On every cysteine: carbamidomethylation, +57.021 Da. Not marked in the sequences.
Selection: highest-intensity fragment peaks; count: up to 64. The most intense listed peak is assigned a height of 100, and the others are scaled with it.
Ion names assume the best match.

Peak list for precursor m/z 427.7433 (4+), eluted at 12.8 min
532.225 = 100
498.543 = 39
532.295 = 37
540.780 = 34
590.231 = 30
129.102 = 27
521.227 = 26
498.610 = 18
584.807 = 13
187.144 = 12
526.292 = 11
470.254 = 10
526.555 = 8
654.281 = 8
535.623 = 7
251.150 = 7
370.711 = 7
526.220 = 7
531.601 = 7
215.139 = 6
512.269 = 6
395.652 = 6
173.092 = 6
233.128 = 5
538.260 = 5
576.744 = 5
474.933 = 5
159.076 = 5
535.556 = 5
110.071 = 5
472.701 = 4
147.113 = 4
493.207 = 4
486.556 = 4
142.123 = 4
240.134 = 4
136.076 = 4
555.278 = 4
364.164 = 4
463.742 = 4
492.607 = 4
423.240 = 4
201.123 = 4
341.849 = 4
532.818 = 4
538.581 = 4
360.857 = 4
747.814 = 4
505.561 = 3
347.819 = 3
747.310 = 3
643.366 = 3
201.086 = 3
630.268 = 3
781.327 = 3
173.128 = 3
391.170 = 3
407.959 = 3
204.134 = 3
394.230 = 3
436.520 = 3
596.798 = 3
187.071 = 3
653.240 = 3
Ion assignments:
ion	m/z
y1 +K	147.113
y11^2+	643.366
y12^3+ +H	474.933
y13^3+ +A	498.610
y14^3+ +T	532.295
b2 +LT	215.139
b4 +AH	423.240
y1-18	129.102
a2	187.144
Imm-H	110.071
Imm-Y	136.076
Match: LTAHKVIHSGEKPYK
Confidence in the match: 90%
Calculated mass: 1706.9468 Da; Explained intensity: 21%; Order not fixed by the main ion series: K5-Y14

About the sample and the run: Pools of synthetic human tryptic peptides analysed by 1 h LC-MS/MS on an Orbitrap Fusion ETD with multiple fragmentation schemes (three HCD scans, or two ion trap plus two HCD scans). The sample: run type: standard. The experiment used HCD for fragmentation. Origin: chemical peptide synthesis.